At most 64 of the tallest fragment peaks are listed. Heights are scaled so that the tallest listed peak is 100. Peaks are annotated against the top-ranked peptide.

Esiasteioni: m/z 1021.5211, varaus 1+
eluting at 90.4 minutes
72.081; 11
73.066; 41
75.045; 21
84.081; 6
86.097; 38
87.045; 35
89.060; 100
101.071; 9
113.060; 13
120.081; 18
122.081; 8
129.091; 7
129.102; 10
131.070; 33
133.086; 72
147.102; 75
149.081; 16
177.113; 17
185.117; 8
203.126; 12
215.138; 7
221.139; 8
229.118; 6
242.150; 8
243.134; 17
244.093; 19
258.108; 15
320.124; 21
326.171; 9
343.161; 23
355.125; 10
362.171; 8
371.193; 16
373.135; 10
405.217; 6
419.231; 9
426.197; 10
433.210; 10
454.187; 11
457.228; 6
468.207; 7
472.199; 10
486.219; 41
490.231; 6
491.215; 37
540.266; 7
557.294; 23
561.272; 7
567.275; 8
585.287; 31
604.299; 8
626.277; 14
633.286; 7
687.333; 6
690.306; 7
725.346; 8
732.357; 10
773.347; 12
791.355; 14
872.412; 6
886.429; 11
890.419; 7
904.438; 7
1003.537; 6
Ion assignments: 243.13 [b2 +LE], 371.19 [b3 +Q], 486.22 [b4 +D], 585.29 [b5 +V], 732.36 [b6 +F], 890.42 [b8 +SA], 419.23 [y4-H2O], 468.21 [b4-H2O], 567.28 [b5-H2O], 872.41 [b8-H2O], 215.14 [a2], 557.29 [a5], 343.16 [int(QDV)], 355.13 [int(EQD-H2O)], 362.17 [int(DVF)], 373.14 [int(EQD)], 490.23 [int(QDVF)], 72.08 [V immonium], 86.10 [L/I immonium], 101.07 [Q immonium], 120.08 [F immonium]
Sequence: LEQDVFSAL, 98%
Elemental formula: C46H72N10O16
Explained intensity: 29%
Cleavages seen: 6 of 8
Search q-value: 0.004
Protein: Mannose-1-phosphate guanylyltransferase regulatory subunit alpha (GMPPA, Q96IJ6)
Residues: 222-230
Species: Homo sapiens
Observed mass: 1020.514 Da
Residues the ladder does not order: L1-E2, S7-A8

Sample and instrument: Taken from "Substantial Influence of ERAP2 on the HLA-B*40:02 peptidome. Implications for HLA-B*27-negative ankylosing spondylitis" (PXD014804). Species: Homo sapiens. Conditions of this sample: strain: HMy2.C1R transfected with HLA-B*40:02; material: B lymphoblastoid cells; extract: HLA class I-bound peptides (W6/32 immunoaffinity, acid elution). No enzymatic digestion preceded the measurement of these peptides. The mass spectrometer used was Q Exactive, with HCD as the fragmentation method.